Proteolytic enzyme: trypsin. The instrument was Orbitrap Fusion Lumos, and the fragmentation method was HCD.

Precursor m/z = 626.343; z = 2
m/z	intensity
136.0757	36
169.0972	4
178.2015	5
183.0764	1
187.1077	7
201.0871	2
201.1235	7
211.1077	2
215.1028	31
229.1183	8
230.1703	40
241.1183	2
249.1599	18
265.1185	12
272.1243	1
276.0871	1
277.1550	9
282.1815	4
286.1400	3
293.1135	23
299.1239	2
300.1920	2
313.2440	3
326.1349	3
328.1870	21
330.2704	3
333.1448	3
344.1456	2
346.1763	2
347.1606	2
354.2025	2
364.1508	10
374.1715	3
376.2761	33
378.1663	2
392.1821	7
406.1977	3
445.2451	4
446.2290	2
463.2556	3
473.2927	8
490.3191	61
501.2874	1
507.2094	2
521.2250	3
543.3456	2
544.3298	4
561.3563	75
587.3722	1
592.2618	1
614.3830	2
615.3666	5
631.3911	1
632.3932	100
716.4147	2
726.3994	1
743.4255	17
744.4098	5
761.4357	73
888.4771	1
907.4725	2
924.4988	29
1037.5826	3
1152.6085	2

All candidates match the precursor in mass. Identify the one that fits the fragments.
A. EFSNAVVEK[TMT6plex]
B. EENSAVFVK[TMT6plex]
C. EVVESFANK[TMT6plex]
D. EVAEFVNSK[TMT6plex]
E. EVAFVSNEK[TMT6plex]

Selected: C, EVVESFANK[TMT6plex]. How many b and y ions match? 2 for A, 1 for B, 6 for C, 2 for D and 2 for E.

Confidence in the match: near certain, 98%
Interpreted peaks: 561.3563 [y3]; 490.3191 [y2]; 230.1703 [intact tag]; 376.2761 [y1]; 924.4988 [y6]; 328.1870 [b3]; 364.1508 [internal ESF]; 473.2927 [y2-NH3]; 229.1183 [b2]; 201.1235 [a2]; 544.3298 [y3-NH3]; 300.1920 [a3]; 907.4725 [y6-NH3]; 543.3456 [y3-H2O]; 211.1077 [b2-H2O]